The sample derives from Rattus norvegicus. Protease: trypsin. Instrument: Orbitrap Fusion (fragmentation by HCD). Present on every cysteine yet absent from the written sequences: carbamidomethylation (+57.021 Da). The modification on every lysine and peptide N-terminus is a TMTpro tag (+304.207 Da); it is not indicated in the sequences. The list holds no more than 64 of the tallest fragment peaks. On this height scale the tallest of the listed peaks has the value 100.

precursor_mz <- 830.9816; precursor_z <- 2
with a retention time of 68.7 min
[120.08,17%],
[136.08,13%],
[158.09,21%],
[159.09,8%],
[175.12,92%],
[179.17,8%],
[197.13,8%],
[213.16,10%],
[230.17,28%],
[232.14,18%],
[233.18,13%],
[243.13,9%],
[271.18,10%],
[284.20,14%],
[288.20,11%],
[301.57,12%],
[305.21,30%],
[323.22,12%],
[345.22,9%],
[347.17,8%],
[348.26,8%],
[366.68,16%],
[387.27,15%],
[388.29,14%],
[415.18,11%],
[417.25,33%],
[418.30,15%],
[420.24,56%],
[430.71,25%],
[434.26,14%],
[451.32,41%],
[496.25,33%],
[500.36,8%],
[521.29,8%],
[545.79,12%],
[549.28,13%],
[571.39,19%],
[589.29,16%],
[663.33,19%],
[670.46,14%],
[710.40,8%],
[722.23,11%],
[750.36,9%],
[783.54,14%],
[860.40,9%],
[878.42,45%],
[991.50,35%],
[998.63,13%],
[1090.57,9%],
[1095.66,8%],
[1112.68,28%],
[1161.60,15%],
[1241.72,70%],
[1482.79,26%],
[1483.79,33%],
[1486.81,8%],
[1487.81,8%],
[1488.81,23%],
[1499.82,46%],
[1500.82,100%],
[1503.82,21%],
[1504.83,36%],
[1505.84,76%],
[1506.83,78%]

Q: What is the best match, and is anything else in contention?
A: DENSQLVAIVLR (firm)

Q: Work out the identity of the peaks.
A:
158.09 y1-NH3
175.12 y1
271.18 y2-NH3
284.20 int. LVA
288.20 y2
305.21 intact tag
387.27 y3
420.24 b1
500.36 y4
521.29 a2
549.28 b2
571.39 y5
663.33 b3
670.46 y6
750.36 b4
783.54 y7
860.40 b5-H2O
878.42 b5
991.50 b6
998.63 y9
1090.57 b7
1095.66 y10-NH3
1112.68 y10
1161.60 b8
1241.72 y11

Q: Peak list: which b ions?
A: b1, b2, b3, b4, b5, b6, b7 and b8.

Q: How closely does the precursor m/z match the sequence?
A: Against the calculated m/z of 830.9813, the error is +0.4 ppm.

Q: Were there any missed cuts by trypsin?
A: It has none.

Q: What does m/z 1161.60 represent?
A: The ion b8 gives the peak at m/z 1161.60; it corresponds to the first 8 residues (DENSQLVA), charge 1+.